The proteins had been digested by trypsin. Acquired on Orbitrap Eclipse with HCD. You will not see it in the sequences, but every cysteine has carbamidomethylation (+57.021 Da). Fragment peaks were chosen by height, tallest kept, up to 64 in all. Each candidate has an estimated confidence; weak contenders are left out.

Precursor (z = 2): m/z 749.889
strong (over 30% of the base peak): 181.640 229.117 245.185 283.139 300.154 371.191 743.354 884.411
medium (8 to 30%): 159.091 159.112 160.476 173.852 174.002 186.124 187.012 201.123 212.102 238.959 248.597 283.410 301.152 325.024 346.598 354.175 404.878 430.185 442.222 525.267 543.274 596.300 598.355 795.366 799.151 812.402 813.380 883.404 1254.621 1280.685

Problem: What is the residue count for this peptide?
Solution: The peptide is 16 residues long.

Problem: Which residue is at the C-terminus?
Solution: That is leucine or isoleucine (L/I).

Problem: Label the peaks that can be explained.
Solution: y2 at 245.185 | y6 at 598.355 | b2 at 229.117 | b3 at 300.154 | b4 at 371.191 | b5 at 442.222 | b6 at 543.274 | b8 at 743.354 | b6-H2O at 525.267 | b7-H2O at 596.300 | b10-H2O at 883.404 | a2 at 201.123 | internal-APN at 283.139 | internal-APNA at 354.175

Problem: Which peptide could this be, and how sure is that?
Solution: DLAAATAESAPNAAIL
Posterior probability: 99%
Alternatives: -

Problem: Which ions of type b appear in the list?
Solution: b2, b3, b4, b5, b6 and b8.

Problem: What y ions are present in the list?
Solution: y2 and y6.